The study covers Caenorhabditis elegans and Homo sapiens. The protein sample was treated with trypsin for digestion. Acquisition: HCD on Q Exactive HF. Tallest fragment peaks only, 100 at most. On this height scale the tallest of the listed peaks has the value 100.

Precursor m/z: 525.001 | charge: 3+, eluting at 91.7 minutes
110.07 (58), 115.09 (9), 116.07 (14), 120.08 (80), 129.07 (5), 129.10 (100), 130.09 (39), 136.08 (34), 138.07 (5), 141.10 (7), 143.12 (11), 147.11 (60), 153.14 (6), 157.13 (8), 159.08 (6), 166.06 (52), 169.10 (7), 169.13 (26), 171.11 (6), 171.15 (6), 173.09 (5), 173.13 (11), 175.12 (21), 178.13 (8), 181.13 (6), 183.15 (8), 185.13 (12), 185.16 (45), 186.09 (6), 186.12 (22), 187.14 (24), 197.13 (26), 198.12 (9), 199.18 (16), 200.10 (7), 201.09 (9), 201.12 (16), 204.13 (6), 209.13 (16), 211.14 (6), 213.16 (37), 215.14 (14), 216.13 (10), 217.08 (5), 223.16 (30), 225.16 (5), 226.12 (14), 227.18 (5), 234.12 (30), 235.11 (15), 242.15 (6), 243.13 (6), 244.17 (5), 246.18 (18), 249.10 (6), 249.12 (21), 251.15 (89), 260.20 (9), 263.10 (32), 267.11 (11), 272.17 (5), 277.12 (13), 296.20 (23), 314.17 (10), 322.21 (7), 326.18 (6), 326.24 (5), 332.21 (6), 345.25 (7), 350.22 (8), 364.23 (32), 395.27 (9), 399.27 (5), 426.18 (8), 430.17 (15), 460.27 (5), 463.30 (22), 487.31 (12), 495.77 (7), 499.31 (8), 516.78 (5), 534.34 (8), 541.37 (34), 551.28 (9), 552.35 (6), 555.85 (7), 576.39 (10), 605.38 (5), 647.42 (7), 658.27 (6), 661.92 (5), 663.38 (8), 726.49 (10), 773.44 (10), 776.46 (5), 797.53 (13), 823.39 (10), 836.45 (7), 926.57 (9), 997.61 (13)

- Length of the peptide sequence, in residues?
  15 residues in total.

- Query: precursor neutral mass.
  Neutral mass = 3 × (m/z − 1.00728) = 1571.981 Da.

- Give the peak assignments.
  {"y1-H2O": 129.10, "b2": 251.15, "y1": 147.11, "H immonium": 110.07, "y1-NH3": 130.09, "y5": 541.37, "b3": 364.23, "a2": 223.16, "int PVV": 296.20, "b4": 463.30, "y2": 246.18, "y10": 997.61, "y8": 797.53, "y14+++": 487.31, "y3++": 173.13, "b5": 576.39, "y7": 726.49, "int IAE": 314.17, "int PVVV": 395.27, "y9": 926.57, "int HLV": 350.22, "y10++": 499.31, "y11++": 555.85, "y3": 345.25, "b6": 647.42, "b7": 776.46, "y8++": 399.27, "y13++": 661.92, "y12++": 605.38, "int LVI": 326.24}

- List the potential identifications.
  IHLVIAEAGKPVVVK, probability 99%